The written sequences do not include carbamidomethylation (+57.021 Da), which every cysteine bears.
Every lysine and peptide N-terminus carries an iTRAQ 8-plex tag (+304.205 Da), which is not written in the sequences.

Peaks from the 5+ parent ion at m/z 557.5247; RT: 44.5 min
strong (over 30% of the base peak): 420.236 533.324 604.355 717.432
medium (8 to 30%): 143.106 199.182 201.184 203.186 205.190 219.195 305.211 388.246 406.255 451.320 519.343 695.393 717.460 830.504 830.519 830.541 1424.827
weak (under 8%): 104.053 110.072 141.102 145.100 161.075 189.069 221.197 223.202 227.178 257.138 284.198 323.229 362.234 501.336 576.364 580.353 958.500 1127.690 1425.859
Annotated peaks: 451.320 [y1 +K], 580.353 [y2 +E], 695.393 [y3 +D], 1127.690 [y4 +K], 1424.827 [y7 +PAE], 420.236 [b1 +D], 533.324 [b2 +L], 604.355 [b3 +A], 717.432 [b4 +I], 830.519 [b5 +L], 576.364 [a3], 161.075 [int(GM-CO)], 189.069 [int(GM)], 284.198 [int(LLG)], 104.053 [immonium M], 305.211 [tag ion]
Top hit: DLAILLGMLDPAEKDEK (near certain, 99%)
Theoretical neutral mass: 2782.5918 Da; Matched intensity: 58%; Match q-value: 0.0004; From protein: Peroxiredoxin-6 (PRDX6, A0ABI7WE97); Location: 131-147; Protein's organism: Felis catus

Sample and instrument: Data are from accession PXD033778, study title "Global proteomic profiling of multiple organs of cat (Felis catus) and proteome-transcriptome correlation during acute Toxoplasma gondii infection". In terms of species, the sample is from Felis catus. The peptides result from digestion with trypsin. The peptides were measured on TripleTOF 5600.